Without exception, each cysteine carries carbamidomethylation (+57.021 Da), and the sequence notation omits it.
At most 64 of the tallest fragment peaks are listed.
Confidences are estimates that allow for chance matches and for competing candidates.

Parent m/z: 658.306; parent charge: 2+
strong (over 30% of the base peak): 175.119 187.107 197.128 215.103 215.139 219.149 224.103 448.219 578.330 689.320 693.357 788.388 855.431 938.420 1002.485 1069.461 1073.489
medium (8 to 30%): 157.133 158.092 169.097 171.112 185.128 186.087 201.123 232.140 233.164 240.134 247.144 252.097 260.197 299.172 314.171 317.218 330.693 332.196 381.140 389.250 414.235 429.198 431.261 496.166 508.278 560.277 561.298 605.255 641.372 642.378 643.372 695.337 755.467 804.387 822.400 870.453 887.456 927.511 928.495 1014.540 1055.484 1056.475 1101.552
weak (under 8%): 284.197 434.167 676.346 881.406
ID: FVMGGELEYDR
Chance of being right: 0.90
Formula: C58H86N14O19S | Calculated monoisotopic mass: 1314.5914 Da | Intensity explained: 15% | Backbone bonds with an ion: 5 of 10 | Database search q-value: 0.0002 | Protein: Outer membrane protein, putative (SPO2133, Q5LRJ4) | Species: Ruegeria pomeroyi
Labelled peaks: y1 at 175.119 | y5 at 695.337 | y7 at 881.406 | y8 at 938.420 | y9 at 1069.461 | b2 at 247.144 | y1-17 at 158.092 | a2 at 219.149

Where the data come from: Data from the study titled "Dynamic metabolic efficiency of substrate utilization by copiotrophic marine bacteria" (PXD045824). Species in the dataset: Alteromonas macleodii and Ruegeria pomeroyi DSS-3. Recorded for this sample: strain: DSS-3; material: cells; medium: glucose + acetate. The peptides come from proteins digested with trypsin. The measurements were made on Orbitrap Fusion.